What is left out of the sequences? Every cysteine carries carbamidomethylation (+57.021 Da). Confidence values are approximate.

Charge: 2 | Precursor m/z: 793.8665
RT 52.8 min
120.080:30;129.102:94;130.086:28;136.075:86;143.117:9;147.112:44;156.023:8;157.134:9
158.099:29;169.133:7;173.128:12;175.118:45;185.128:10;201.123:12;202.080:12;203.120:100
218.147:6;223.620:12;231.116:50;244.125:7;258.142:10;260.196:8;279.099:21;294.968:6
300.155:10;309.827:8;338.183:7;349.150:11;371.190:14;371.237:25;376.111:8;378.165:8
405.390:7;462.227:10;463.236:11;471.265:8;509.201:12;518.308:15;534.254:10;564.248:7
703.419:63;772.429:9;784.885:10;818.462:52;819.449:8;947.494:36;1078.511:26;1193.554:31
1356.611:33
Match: MVYDMEN(deam)GKFPVR
Confidence: 98%
Next best: n/a
Formula: C70H107N17O21S2
Precursor error: -5.3 ppm
Matched intensity: 56%
Bond coverage: 9 of 12
Precursor neutral mass: 1585.718 Da
Explained peaks:
120.080  imm(F)
136.075  imm(Y)
175.118  y1
203.120  a2
231.116  b2
371.237  y3
378.165  int. VYD
509.201  b4
518.308  y4
703.419  y6
818.462  y7
947.494  y8
1078.511  y9
1193.554  y10
1356.611  y11

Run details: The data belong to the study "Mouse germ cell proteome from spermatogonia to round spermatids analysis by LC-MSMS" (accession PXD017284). Biological source: Mus musculus. Experimental condition: material: male germ cells; fraction: fraction 2. The protease used was trypsin. The peptide ions were fragmented by HCD; the mass spectrometer was Q Exactive HF.